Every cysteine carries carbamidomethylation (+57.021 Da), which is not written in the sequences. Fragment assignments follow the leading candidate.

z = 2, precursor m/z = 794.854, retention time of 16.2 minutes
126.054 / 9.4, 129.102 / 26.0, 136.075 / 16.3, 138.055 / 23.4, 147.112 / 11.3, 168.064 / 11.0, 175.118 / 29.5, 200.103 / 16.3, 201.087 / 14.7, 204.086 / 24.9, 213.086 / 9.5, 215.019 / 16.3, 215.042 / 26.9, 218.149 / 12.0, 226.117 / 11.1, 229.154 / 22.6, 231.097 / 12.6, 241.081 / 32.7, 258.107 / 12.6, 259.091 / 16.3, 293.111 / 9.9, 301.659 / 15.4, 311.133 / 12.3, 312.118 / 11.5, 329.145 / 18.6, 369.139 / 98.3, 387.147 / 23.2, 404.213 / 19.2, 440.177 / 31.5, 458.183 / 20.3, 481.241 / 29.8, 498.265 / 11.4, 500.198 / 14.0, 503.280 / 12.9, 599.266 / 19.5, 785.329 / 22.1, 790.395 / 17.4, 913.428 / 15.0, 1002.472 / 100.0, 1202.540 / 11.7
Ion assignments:
218.149	y2
404.213	y4
503.280	y5
790.395	y8
1002.472	y10
1202.540	y12
259.091	b2
387.147	b3
458.183	b4
241.081	b2-H2O
369.139	b3-H2O
440.177	b4-H2O
231.097	a2
200.103	int QA
201.087	int AE
213.086	int PD
258.107	int EQ
311.133	int EQA-H2O
329.145	int EQA
500.198	int PDGTE
599.266	int PDGTEV
First choice: EEQAEPDGTEVADKA (secure, 99%)
Formula: C64H101N17O30 | Bonds covered: 8 of 14 | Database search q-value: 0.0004 | Precursor neutral mass: 1587.693 Da | Termini: one end was not made by the enzyme | Order not shown by the fragments: P6-D7, G8-E10, A12-D13, K14-A15

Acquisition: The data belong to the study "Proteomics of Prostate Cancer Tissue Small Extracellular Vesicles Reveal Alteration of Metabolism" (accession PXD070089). Sample from Mus musculus. Recorded for this sample: material: prostate tissue small extracellular vesicles; extract: ultracentrifugation with iodixanol density cushion. Enzyme: trypsin. These are HCD spectra acquired on Q Exactive HF.